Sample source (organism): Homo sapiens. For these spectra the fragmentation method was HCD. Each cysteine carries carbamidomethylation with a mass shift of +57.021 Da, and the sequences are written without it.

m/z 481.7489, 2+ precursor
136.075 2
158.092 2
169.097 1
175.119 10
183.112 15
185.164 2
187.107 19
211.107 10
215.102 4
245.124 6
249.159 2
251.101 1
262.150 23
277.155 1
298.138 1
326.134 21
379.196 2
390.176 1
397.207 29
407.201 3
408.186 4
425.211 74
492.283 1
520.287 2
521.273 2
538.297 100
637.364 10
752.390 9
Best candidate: [Gln->pyro-Glu]-QVDVLYSR - very high
Modified residues: cyclisation to pyroglutamate on the N-terminus | Formula: C43H67N11O14 | Mass error: -3.8 ppm | Explained intensity: 42% | Cleavages seen: 4 of 7 | Protein's organism: Homo sapiens | Order taken from the database: Q1-V2, V4-Y6
Labelled peaks: 136.075 -> imm Y, 158.092 -> y1-NH3+, 175.119 -> y1+, 183.112 -> a2+, 187.107 -> int VD-CO, 211.107 -> b2+, 215.102 -> int VD, 245.124 -> y2-NH3+, 249.159 -> int LY-CO, 251.101 -> int YS, 262.150 -> y2+, 277.155 -> int LY, 298.138 -> a3+, 326.134 -> b3+, 407.201 -> y3-H2O+, 408.186 -> y3-NH3+, 520.287 -> y4-H2O+, 521.273 -> y4-NH3+, 637.364 -> y5+, 752.390 -> y6+